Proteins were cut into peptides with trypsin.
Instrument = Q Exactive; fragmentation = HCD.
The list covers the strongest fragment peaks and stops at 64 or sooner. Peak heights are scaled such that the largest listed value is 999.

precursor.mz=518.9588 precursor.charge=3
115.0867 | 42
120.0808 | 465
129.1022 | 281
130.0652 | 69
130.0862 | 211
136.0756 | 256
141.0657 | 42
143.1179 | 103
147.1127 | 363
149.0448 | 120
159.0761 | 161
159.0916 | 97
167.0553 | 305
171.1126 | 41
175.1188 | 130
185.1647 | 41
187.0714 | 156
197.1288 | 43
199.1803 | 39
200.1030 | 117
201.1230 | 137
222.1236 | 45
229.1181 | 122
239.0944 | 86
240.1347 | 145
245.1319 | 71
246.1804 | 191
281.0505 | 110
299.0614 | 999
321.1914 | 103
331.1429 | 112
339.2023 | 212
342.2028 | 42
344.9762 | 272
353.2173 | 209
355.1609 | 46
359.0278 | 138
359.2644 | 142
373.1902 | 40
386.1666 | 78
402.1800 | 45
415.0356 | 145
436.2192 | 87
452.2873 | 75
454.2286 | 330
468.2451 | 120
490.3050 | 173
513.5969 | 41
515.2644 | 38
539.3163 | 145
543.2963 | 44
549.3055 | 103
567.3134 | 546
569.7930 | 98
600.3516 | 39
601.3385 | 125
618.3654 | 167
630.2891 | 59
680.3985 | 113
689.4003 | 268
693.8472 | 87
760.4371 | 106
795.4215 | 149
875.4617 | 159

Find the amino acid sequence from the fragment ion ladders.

At charge 3+, a precursor m/z of 518.9588 gives a neutral mass of 1553.855 Da.

y series, read from the C-terminus, beginning at water plus a proton (19.018):
y1 147.1127: +128.0949 = K
y2 246.1804: +99.0677 = V
y3 359.2644: +113.0840 = L/I
y4 490.3050: +131.0406 = M
y5 618.3654: +128.0604 = Q
y6 689.4003: +71.0349 = A
y7 760.4371: +71.0368 = A
y8 875.4617: +115.0246 = D
Mass difference, last y ion to MH+: 679.40 = an unassigned stretch

b series, read from the N-terminus, starting from a proton (1.007):
b? 240.1347: +239.1274 = an unassigned stretch
b? 339.2023: +99.0676 = V
b? 454.2286: +115.0263 = D
b? 567.3134: +113.0848 = L/I
b? 680.3985: +113.0851 = L/I
b? 795.4215: +115.0230 = D

Putting the steps together: <gap 239.1274>VDLLDAAQMLVK. This is not a full sequence. Read L as L or I.

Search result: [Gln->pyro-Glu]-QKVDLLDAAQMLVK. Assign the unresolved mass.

239.1274: [Gln->pyro-Glu]-QK, 239.127 by calculation
Calculated mass 1553.849 Da; observed 1553.855 Da.

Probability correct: 0.99
Matched peaks:
y1-H2O: 129.1022
y1-NH3: 130.0862
y1: 147.1127
b2-H2O: 222.1236
b2: 240.1347
y2: 246.1804
b3-H2O: 321.1914
internal AQM: 331.1429
b3: 339.2023
internal DLL: 342.2028
y3: 359.2644
internal QML: 373.1902
internal DAAQ: 386.1666
internal AAQM: 402.1800
b4-H2O: 436.2192
b4: 454.2286
y4: 490.3050
a5: 539.3163
b5-H2O: 549.3055
b5: 567.3134
y5-NH3: 601.3385
y5: 618.3654
b6: 680.3985
y6: 689.4003
y7: 760.4371
b7: 795.4215
y8: 875.4617